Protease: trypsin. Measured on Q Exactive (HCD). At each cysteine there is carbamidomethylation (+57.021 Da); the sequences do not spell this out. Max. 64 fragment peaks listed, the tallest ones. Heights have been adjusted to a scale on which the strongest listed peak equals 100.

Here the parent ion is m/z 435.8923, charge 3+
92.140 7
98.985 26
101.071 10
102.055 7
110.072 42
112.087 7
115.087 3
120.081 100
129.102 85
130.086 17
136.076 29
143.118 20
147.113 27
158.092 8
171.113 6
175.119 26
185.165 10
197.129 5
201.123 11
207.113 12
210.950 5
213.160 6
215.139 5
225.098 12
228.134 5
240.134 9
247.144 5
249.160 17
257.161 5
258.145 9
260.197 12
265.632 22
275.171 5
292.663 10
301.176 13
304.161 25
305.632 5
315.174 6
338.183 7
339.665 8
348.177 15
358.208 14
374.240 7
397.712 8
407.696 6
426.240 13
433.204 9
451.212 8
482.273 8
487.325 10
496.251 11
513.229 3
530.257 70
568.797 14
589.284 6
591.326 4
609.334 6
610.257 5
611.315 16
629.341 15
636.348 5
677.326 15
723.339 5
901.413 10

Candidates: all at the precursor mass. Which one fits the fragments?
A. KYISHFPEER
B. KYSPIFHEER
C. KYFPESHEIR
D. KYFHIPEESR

Select A (KYISHFPEER).

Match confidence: confident
Peak annotations: 175.119 y1 | 304.161 y2 | 433.204 y3 | 530.257 y4 | 265.632 y4++ | 677.326 y5 | 407.696 y6++ | 901.413 y7 | 451.212 y7++ | 589.284 y9++ | 629.341 b5 | 315.174 b5++ | 158.092 y1-NH3 | 513.229 y4-NH3 | 201.123 int(IS) | 225.098 int(SH) | 338.183 int(ISH) | 102.055 imm(E) | 110.072 imm(H) | 112.087 imm(R-NH3) | 120.081 imm(F) | 136.076 imm(Y)